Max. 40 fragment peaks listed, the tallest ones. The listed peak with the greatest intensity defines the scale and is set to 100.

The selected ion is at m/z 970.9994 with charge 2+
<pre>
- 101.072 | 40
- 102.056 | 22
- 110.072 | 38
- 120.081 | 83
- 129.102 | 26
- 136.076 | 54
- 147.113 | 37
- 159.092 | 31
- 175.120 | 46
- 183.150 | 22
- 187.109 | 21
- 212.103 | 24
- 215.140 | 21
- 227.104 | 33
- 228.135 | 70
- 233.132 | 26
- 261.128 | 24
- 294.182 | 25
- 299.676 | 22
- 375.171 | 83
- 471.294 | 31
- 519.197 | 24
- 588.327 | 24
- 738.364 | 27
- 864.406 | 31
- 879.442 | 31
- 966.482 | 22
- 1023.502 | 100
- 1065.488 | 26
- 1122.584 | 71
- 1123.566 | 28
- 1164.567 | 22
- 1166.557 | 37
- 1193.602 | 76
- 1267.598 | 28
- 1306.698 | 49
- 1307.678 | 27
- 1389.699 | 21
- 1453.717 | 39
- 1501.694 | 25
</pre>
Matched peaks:
mz,ion
147.113,y1 +K
294.182,y2 +F
738.364,y6
966.482,y8 +EV
1023.502,y9 +G
1193.602,y11 +AV
1306.698,y12 +L
1453.717,y13 +M(+15.99)
228.135,b2 +VQ
375.171,b3 +M(+15.99)
129.102,y1-H2O
233.132,M(+15.99)I-CO internal
261.128,M(+15.99)I internal
101.072,immonium Q
102.056,immonium E
120.081,immonium F
Peptide matches:
1. VQM(+15.99)IM(+15.99)LAVGEVEDSIFK [near certain]
PTMs: oxidation on M3 and oxidation on M5; Calculated monoisotopic mass: 1939.9635 Da; Mass error: +10.7 ppm; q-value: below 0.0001; Protein match: 5'-3' exoribonuclease 2 (XRN2, Q9H0D6); Protein positions: 389-405; Protein's organism: Homo sapiens; Order not fixed by the main ion series: V1-Q2, A7-V8, E10-V11, E12-I15

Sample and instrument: Organism: Homo sapiens. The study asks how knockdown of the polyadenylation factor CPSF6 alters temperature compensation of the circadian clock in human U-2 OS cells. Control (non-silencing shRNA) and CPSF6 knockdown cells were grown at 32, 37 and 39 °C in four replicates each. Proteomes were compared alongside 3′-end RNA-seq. Experimental condition: strain: U-2 OS; material: cells. Protease: trypsin. The measurements used Q Exactive HF as the mass spectrometer and HCD for fragmentation.